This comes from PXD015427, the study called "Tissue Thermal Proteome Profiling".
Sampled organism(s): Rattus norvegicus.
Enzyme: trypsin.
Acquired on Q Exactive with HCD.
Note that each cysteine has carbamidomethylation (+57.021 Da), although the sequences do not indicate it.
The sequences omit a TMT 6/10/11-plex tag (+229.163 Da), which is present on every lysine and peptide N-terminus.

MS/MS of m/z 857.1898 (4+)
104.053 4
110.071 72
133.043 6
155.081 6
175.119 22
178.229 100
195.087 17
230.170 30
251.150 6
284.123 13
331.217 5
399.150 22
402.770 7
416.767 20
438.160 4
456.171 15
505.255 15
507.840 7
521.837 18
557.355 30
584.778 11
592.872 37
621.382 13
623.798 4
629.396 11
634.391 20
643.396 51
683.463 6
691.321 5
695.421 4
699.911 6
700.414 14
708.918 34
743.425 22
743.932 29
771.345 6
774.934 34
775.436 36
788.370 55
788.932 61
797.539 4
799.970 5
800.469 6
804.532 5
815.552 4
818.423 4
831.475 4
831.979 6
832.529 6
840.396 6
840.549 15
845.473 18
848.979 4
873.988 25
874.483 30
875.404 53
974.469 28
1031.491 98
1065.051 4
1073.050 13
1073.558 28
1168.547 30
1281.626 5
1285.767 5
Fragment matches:
175.119: y1
505.255: y4
691.321: y6
788.370: y7
875.404: y8
974.469: y9
1031.491: y10
1168.547: y11
584.778: y11++
1281.626: y12
840.396: y16++
331.217: b1
832.529: b4
416.767: b4++
521.837: b6++
557.355: b7++
592.872: b8++
643.396: b9++
708.918: b10++
788.932: b11++
845.473: b12++
873.988: b13++
1073.050: b17++
771.345: y7-NH3
634.391: b9-H2O++
699.911: b10-H2O++
804.532: a4
155.081: internal-GP
195.087: internal-HG
251.150: internal-LH
284.123: internal-GPE
399.150: internal-PEGD
104.053: immonium M
110.071: immonium H
133.043: immonium C(cam)
230.170: whole tag
874.483: b13++ M+1
1073.558: b17++ M+1
Leading candidate: TSGKPIAATMCIGPEGDLHGVSPGECAVR - secure, 99%
Modifications: only the fixed ones
Molecular formula: C139[13C]8H243N39[15N]2O46S3
Monoisotopic mass: 3424.7307 Da
Intensity explained: 71%
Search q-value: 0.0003
Residues whose order the peaks leave open: S2-K4, P5-I6, P14-D17, G24-E25, C26-V28